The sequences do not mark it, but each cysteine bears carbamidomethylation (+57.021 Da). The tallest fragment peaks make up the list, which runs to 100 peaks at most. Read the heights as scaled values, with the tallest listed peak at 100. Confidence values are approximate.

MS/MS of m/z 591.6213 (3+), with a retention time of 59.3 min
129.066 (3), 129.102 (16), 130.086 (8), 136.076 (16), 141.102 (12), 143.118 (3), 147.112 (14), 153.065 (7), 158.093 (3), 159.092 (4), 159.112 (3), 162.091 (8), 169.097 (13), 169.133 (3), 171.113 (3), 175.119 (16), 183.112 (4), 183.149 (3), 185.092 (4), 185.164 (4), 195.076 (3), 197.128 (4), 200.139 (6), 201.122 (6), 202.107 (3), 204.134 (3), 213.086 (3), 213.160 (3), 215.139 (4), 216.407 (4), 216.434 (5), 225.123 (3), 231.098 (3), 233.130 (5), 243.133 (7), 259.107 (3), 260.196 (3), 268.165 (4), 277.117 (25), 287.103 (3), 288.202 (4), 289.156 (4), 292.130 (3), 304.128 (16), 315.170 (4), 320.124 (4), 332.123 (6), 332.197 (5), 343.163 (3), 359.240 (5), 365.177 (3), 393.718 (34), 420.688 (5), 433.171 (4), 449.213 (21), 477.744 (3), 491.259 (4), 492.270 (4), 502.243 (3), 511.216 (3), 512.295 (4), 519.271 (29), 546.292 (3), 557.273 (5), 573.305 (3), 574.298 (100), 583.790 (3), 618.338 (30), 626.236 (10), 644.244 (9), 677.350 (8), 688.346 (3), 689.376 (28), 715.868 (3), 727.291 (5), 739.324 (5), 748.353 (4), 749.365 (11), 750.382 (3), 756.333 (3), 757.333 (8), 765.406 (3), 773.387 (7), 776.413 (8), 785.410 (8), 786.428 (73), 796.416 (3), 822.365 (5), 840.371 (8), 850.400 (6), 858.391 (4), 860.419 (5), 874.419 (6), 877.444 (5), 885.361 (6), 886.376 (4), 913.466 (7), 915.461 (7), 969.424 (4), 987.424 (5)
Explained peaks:
mz,ion
175.119,y1 +R
288.202,y2 +L
359.240,y3 +A
519.271,y4 +C
618.338,y5 +V
689.376,y6 +A
786.428,y7 +P
393.718,y7^2
915.461,y8 +E
644.244,b6
757.333,b7 +I
858.391,b8 +T
987.424,b9 +E
158.093,y1-17
502.243,y4-17
153.065,b2-18
511.216,b5-18
626.236,b6-18
739.324,b7-18
840.371,b8-18
420.688,b8-18^2
969.424,b9-18
268.165,int PAV
Putative peptide: [Acetyl]-AGDKDDITEPAVCALR, 90%
Modifications: acetylation on the N-terminus
Molecular formula: C73H121N21O28S
Calculated monoisotopic mass: 1771.8411 Da
Intensity explained: 36%
Protein: Junction plakoglobin (Jup, Q02257)
Observed mass: 1771.842 Da

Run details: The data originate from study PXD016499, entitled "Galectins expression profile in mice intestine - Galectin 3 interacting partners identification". The sample comes from Mus musculus. Sample conditions: strain: C57BL/6; material: jejunum enterocytes. Proteins were digested with trypsin. Fragmentation type: HCD.